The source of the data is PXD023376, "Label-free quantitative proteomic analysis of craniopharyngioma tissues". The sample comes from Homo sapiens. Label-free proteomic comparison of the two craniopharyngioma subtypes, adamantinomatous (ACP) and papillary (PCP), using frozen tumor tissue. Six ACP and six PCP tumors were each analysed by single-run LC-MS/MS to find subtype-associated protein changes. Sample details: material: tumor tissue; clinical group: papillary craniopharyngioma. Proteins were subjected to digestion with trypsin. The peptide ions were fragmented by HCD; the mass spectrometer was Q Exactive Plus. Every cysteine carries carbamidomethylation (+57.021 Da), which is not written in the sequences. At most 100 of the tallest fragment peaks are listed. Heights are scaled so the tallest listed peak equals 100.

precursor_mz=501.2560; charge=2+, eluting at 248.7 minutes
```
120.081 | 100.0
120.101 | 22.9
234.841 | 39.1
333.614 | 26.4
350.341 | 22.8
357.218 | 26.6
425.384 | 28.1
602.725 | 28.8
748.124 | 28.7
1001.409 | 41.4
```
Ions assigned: b3 +RSL (357.218)
Best hit: RSLEDEPR
How sure: 60%